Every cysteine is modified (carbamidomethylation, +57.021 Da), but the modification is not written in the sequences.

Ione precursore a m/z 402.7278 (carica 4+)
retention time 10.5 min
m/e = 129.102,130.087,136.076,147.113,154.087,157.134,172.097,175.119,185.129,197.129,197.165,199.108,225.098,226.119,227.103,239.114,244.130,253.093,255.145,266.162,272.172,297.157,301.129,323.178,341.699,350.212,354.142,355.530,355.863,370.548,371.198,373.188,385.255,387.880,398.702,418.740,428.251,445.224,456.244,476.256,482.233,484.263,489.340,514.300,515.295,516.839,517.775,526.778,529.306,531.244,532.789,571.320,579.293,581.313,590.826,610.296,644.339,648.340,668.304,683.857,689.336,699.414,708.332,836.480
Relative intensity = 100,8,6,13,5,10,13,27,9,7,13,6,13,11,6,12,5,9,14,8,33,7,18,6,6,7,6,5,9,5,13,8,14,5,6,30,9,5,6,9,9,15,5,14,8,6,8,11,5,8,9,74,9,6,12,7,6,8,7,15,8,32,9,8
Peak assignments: [(175.119, "y1"), (272.172, "y2"), (385.255, "y3"), (514.300, "y4"), (571.320, "y5"), (699.414, "y6"), (350.212, "y6++"), (836.480, "y7"), (418.740, "y7++"), (476.256, "y8++"), (526.778, "y9++"), (590.826, "y10++"), (648.340, "y11++"), (683.857, "y12++"), (456.244, "y12+++"), (428.251, "b4"), (255.145, "y2-NH3"), (341.699, "y6-NH3++"), (517.775, "y9-H2O++"), (157.134, "LA-CO internal"), (185.129, "LA internal"), (225.098, "DH-CO internal"), (244.130, "DK internal"), (253.093, "DH internal"), (266.162, "HK internal"), (354.142, "TDH internal"), (482.233, "KTDH internal")]
Best match: KLADKTDHKGELPR - confident, 99%
Mods: none
Calculated mass: 1606.8791 Da
Backbone bonds with an ion: 12 of 13
Species: Homo sapiens
Residues the ladder does not order: K1-L2

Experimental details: This sample is of Homo sapiens origin. The digesting enzyme was trypsin. Fragmented using HCD.